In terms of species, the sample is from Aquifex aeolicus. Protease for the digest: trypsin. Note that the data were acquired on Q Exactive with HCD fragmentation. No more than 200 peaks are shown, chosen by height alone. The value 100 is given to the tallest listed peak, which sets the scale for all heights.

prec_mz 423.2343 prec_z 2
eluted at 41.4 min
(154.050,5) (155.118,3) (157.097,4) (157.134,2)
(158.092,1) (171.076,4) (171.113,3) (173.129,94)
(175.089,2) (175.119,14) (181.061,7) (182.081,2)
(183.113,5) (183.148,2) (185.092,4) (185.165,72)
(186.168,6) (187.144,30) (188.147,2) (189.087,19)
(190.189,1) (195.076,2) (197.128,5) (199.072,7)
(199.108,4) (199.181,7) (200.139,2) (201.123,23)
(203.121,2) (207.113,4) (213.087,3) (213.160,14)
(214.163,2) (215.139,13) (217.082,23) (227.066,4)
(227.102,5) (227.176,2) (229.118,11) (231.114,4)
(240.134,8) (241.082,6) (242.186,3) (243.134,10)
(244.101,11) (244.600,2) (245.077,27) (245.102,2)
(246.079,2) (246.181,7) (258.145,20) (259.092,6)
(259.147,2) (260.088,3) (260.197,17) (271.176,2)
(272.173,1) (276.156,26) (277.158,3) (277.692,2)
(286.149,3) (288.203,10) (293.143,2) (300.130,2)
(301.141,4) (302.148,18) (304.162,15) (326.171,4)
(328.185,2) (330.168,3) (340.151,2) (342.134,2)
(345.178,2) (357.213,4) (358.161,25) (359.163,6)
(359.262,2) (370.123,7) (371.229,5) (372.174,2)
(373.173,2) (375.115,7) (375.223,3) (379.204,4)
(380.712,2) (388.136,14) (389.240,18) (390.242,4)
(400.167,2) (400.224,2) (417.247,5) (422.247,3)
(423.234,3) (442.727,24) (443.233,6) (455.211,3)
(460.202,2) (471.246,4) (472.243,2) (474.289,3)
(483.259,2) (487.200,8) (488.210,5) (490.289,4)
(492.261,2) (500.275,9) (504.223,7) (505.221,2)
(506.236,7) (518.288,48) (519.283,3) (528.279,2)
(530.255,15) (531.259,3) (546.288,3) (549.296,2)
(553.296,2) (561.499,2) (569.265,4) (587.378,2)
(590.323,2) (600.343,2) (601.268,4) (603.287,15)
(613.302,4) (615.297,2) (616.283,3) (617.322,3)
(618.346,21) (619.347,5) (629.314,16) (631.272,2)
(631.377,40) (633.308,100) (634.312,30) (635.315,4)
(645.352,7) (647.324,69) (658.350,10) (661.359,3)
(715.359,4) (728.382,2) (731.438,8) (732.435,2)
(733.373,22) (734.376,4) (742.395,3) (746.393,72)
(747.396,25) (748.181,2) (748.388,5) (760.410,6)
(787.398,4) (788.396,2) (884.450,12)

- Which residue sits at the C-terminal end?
  Residue: lysine (K).

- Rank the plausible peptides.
  VLDEIEK
Conf.: 85%
Runners-up: VVEEIEK, 10%
The evidence is split between these peptides.

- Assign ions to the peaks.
  y2+: 276.156
y3+: 389.240
y5+: 633.308
y6+: 746.393
b2+: 213.160
b3+: 328.185
y2-H2O+: 258.145
y3-H2O+: 371.229
y4-H2O+: 500.275
y5-H2O+: 615.297
y5-NH3+: 616.283
y6-H2O+: 728.382
a2+: 185.165
p++: 423.234
int LDE-H2O: 340.151
int LDE: 358.161
int EIE: 372.174
int LDEI: 471.246
a2+ M+1: 186.168
b2+ M+1: 214.163
y2-H2O+ M+1: 259.147
y2+ M+1: 277.158
int LDE M+1: 359.163
y3+ M+1: 390.242
y5+ M+1: 634.312
y5+ M+2: 635.315
y6+ M+1: 747.396

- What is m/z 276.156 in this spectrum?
  It is y2+ at m/z 276.156: the last 2 residues (EK), charge 1+.